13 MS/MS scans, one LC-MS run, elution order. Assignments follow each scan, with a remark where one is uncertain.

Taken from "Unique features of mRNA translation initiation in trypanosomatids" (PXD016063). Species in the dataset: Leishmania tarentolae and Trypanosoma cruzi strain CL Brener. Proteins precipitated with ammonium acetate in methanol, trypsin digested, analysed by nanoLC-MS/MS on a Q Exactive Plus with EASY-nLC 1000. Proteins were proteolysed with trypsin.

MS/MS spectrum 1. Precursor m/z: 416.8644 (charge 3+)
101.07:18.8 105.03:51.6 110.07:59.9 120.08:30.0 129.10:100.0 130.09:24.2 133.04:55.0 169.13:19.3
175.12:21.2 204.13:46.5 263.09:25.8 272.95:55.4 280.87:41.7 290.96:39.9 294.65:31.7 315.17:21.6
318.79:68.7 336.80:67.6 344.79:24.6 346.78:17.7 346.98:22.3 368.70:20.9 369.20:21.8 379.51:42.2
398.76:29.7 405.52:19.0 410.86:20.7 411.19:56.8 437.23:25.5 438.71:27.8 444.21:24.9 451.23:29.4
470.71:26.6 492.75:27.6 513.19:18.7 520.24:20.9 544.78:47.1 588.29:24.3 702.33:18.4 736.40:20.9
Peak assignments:
| m/z | ion |
|---|---|
| 204.13 | y2 |
| 736.40 | y6 |
| 368.70 | y6++ |
| 437.23 | y7++ |
| 544.78 | y9++ |
| 513.19 | b4 |
| 129.10 | y1-H2O |
| 130.09 | y1-NH3 |
| 315.17 | y3-H2O |
| 444.21 | y4-NH3 |
| 492.75 | y8-NH3++ |
| 133.04 | a1 |
| 410.86 | p-H2O+++ |
| 411.19 | p-NH3+++ |
| 101.07 | immonium Q |
| 110.07 | immonium H |
| 120.08 | immonium F |
Candidates:
1) C(+57.02)SQHFKQEGK	0.80

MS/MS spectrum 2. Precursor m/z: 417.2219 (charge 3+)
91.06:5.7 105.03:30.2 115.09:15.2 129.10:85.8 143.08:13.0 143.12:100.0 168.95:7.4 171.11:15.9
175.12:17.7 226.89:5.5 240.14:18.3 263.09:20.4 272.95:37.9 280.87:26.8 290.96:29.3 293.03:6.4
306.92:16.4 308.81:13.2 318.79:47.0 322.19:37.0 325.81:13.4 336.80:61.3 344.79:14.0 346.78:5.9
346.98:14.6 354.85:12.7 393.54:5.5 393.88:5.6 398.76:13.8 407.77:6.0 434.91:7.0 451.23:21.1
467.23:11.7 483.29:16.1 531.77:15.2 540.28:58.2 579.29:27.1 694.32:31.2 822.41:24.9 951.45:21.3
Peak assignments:
| m/z | ion |
|---|---|
| 175.12 | y1 |
| 322.19 | y2 |
| 451.23 | y3 |
| 579.29 | y5 |
| 694.32 | y6 |
| 822.41 | y7 |
| 951.45 | y8 |
| 540.28 | y9++ |
| 393.54 | y10+++ |
| 171.11 | b2 |
| 467.23 | y8-H2O++ |
| 531.77 | y9-NH3++ |
| 143.12 | a2 |
| 393.88 | y10+++ 13C |
Candidates:
1) AVKEKN(+0.98)GAEFR	0.99
Mods: deamidation on N6
Chemical formula: C54H88N16O18
Precursor mass error: -1.9 ppm
Backbone bonds with an ion: 9 of 10

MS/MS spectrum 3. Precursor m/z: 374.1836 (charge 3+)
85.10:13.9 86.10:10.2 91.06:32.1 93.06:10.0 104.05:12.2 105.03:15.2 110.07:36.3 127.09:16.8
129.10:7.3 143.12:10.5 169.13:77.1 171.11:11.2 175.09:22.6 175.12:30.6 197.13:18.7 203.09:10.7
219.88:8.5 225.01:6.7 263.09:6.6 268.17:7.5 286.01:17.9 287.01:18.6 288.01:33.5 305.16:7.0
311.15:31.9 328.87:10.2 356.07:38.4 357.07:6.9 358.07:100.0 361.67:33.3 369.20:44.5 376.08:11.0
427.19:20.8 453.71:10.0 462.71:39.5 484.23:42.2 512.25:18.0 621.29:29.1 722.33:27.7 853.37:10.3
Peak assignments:
| m/z | ion |
|---|---|
| 175.12 | y1 |
| 369.20 | y3 |
| 484.23 | y4 |
| 621.29 | y5 |
| 311.15 | y5++ |
| 722.33 | y6 |
| 361.67 | y6++ |
| 853.37 | y7 |
| 427.19 | y7++ |
| 462.71 | y8++ |
| 512.25 | y9++ |
| 197.13 | b2 |
| 268.17 | b3 |
| 453.71 | y8-H2O++ |
| 169.13 | a2 |
| 143.12 | int(VA-CO) |
| 171.11 | int(VA) |
| 175.09 | int(AM-CO) |
| 203.09 | int(AM) |
| 104.05 | immonium M |
| 110.07 | immonium H |
Candidates:
1) PVAMTHDGHR	0.99
Mods: none
Chemical formula: C46H73N17O14S
Precursor mass error: +4.1 ppm
Backbone bonds with an ion: 8 of 9

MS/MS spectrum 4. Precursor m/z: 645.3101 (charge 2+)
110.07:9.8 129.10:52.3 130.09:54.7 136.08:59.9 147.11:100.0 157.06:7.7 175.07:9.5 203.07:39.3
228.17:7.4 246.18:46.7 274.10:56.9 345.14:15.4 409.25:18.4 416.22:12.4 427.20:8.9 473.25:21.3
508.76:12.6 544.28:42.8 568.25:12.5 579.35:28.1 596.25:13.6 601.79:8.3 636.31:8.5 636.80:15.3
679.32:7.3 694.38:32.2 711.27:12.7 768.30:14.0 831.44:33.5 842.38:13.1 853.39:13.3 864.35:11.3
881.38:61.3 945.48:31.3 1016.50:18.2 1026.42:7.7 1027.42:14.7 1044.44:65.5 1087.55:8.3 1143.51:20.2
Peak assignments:
| m/z | ion |
|---|---|
| 147.11 | y1 |
| 246.18 | y2 |
| 409.25 | y3 |
| 579.35 | y5 |
| 694.38 | y6 |
| 831.44 | y7 |
| 416.22 | y7++ |
| 945.48 | y8 |
| 473.25 | y8++ |
| 508.76 | y9++ |
| 1087.55 | y10 |
| 544.28 | y10++ |
| 601.79 | y11++ |
| 203.07 | b2 |
| 274.10 | b3 |
| 345.14 | b4 |
| 596.25 | b6 |
| 711.27 | b7 |
| 768.30 | b8 |
| 881.38 | b9 |
| 1044.44 | b10 |
| 1143.51 | b11 |
| 129.10 | y1-H2O |
| 130.09 | y1-NH3 |
| 228.17 | y2-H2O |
| 864.35 | b9-NH3 |
| 1026.42 | b10-H2O |
| 1027.42 | b10-NH3 |
| 175.07 | a2 |
| 568.25 | a6 |
| 853.39 | a9 |
| 636.31 | p-H2O++ |
| 636.80 | p-NH3++ |
| 110.07 | immonium H |
| 136.08 | immonium Y |
Candidates:
1) SDAANHN(+0.98)GLYVK	0.99
Mods: deamidation on N7
Chemical formula: C55H84N16O20
Precursor mass error: +0.7 ppm
Backbone bonds with an ion: 11 of 11

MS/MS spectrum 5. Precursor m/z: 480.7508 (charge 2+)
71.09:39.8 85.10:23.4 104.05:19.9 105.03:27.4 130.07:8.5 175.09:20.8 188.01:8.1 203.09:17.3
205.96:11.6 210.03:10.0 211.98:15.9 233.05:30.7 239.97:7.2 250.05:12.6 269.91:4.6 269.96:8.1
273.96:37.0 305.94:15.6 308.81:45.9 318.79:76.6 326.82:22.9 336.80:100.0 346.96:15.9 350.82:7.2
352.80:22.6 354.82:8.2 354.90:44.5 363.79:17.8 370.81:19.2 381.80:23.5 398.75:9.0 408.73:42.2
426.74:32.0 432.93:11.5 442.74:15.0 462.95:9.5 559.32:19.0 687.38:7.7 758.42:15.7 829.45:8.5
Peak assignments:
| m/z | ion |
|---|---|
| 559.32 | y5 |
| 687.38 | y6 |
| 758.42 | y7 |
| 829.45 | y8 |
| 203.09 | b2 |
| 175.09 | a2 |
| 104.05 | immonium M |
Candidates:
1) MAAQDVVAR	0.85
Mods: none
Chemical formula: C39H69N13O13S
Precursor mass error: +1.2 ppm
Backbone bonds with an ion: 4 of 8

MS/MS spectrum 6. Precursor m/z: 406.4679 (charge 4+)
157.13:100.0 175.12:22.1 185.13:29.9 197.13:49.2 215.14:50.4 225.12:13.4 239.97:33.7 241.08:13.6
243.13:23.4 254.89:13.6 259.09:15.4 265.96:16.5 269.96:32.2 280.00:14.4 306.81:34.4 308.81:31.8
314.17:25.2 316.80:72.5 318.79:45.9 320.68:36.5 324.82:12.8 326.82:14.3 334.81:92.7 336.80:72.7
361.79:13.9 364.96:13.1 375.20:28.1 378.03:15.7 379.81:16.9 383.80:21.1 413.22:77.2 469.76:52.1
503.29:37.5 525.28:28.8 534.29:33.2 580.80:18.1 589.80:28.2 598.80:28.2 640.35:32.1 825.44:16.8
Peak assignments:
| m/z | ion |
|---|---|
| 175.12 | y1 |
| 375.20 | y3 |
| 503.29 | y4 |
| 640.35 | y5 |
| 320.68 | y5++ |
| 413.22 | y7++ |
| 469.76 | y8++ |
| 534.29 | y9++ |
| 598.80 | y10++ |
| 185.13 | b2 |
| 314.17 | b3 |
| 525.28 | y9-H2O++ |
| 589.80 | y10-H2O++ |
| 157.13 | a2 |
| 215.14 | int(IE-CO) |
| 225.12 | int(IE-H2O) |
| 241.08 | int(EE-H2O) |
| 243.13 | int(IE) |
| 259.09 | int(EE) |
Candidates:
1) AIELEELGQHKAER	0.75

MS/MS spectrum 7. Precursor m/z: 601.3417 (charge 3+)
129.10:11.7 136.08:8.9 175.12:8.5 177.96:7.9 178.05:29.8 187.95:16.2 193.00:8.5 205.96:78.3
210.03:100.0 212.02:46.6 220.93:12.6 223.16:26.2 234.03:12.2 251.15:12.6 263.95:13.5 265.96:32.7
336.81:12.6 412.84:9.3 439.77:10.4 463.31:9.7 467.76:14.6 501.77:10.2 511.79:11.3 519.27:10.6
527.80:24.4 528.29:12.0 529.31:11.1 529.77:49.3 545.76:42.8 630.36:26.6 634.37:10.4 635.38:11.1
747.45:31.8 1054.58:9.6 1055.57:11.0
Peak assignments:
| m/z | ion |
|---|---|
| 175.12 | y1 |
| 529.31 | y4 |
| 630.36 | y5 |
| 1054.58 | y9 |
| 527.80 | y9++ |
| 251.15 | b2 |
| 463.31 | b4 |
| 634.37 | b6 |
| 747.45 | b7 |
| 519.27 | y9-NH3++ |
| 1055.57 | b10-NH3 |
| 528.29 | b10-NH3++ |
| 223.16 | a2 |
| 635.38 | b6 13C |
Candidates:
1) HIIVNGLPNNVTPEKR picked at isotope +1	0.90
Mods: none
Chemical formula: C79H133N25O23
Backbone bonds with an ion: 7 of 15

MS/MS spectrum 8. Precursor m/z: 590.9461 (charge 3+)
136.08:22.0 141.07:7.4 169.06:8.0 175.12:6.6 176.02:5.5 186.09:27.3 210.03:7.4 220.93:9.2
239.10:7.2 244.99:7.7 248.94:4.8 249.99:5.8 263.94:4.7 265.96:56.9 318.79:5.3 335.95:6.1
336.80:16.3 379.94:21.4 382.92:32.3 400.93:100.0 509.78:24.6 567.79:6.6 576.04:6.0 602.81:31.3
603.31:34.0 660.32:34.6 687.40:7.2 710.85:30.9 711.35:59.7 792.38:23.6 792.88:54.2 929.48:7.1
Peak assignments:
| m/z | ion |
|---|---|
| 175.12 | y1 |
| 509.78 | y8++ |
| 602.81 | y10++ |
| 660.32 | y11++ |
| 710.85 | y12++ |
| 792.38 | y13++ |
| 186.09 | b2 |
| 687.40 | y5-NH3 |
| 169.06 | b2-NH3 |
| 136.08 | immonium Y |
| 603.31 | y10++ 13C |
| 711.35 | y12++ 13C |
| 792.88 | y13++ 13C |
Candidates:
1) ANYTDADEANPYRLR picked at isotope +2	0.90
Mods: none
Chemical formula: C75H113N23O27
Backbone bonds with an ion: 6 of 14

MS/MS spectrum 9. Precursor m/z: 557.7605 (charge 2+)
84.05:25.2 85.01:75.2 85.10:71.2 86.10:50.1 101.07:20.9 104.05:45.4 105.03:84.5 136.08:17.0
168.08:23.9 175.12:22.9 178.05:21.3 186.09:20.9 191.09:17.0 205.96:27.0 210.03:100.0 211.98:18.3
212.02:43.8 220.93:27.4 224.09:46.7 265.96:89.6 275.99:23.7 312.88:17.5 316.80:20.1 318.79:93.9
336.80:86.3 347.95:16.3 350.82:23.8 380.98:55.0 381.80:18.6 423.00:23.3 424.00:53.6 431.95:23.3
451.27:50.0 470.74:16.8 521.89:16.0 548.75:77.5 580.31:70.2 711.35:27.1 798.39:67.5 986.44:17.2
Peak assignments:
| m/z | ion |
|---|---|
| 175.12 | y1 |
| 451.27 | y3 |
| 580.31 | y4 |
| 711.35 | y5 |
| 798.39 | y6 |
| 986.44 | y8 |
| 186.09 | b2 |
| 168.08 | b2-H2O |
| 101.07 | a1 |
| 548.75 | p-H2O++ |
| 84.05 | immonium E-H2O |
| 86.10 | immonium L/I |
| 104.05 | immonium M |
| 136.08 | immonium Y |
Candidates:
1) QGMSMEYLR	0.90
Mods: none
Chemical formula: C46H75N13O15S2
Precursor mass error: +10.5 ppm
Backbone bonds with an ion: 7 of 8

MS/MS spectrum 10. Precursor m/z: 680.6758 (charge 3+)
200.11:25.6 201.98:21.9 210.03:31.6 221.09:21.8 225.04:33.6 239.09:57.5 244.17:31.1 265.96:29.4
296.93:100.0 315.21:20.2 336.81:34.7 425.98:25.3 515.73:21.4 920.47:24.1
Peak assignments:
| m/z | ion |
|---|---|
| 244.17 | y2 |
| 315.21 | y3 |
| 200.11 | b2 |
Candidates:
1) AQETMSRKEWYDVVAPK picked at isotope +2	0.60

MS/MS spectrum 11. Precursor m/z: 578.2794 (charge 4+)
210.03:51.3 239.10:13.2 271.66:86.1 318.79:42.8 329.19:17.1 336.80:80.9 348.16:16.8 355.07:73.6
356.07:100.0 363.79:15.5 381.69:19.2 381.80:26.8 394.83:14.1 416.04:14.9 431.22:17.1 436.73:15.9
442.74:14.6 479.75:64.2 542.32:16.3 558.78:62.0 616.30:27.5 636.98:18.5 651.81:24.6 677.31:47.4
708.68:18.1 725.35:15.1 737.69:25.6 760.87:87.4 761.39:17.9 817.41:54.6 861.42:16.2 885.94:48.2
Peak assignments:
| m/z | ion |
|---|---|
| 329.19 | y3 |
| 542.32 | y5 |
| 271.66 | y5++ |
| 479.75 | y9++ |
| 558.78 | y11++ |
| 616.30 | y12++ |
| 651.81 | y13++ |
| 760.87 | y15++ |
| 817.41 | y16++ |
| 885.94 | y17++ |
| 708.68 | y20+++ |
| 737.69 | y21+++ |
| 677.31 | b6 |
| 861.42 | b8 |
| 431.22 | b8++ |
| 725.35 | b14++ |
Candidates:
1) VSSEHHIAFADASPFGN(+0.98)GRPGR	0.98
Mods: deamidation on N17
Chemical formula: C100H148N32O32
Precursor mass error: -2.3 ppm
Backbone bonds with an ion: 13 of 21

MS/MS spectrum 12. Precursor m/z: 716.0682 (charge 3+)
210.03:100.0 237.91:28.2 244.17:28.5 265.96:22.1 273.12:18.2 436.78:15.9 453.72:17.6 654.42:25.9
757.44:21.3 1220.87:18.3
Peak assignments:
| m/z | ion |
|---|---|
| 244.17 | y2 |
| 654.42 | y6 |
| 273.12 | b3 |
Candidates:
1) ASNIFVIGKDMQSVPVTLPK picked at isotope +2	0.60

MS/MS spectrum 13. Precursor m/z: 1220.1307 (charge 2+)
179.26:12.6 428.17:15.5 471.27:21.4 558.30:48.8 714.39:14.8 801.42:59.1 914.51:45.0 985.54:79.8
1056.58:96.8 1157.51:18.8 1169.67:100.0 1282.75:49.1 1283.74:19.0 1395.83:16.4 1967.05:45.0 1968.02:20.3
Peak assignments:
| m/z | ion |
|---|---|
| 471.27 | y4 |
| 558.30 | y5 |
| 714.39 | y7 |
| 801.42 | y8 |
| 914.51 | y9 |
| 985.54 | y10 |
| 1056.58 | y11 |
| 1169.67 | y12 |
| 1282.75 | y13 |
| 1395.83 | y14 |
| 1967.05 | y19 |
| 1157.51 | b11 |
Candidates:
1) ATGENPSEEELILAALSGVSPAQR	0.90
Mods: none
Chemical formula: C103H171N29O39
Precursor mass error: +7.4 ppm
Backbone bonds with an ion: 11 of 23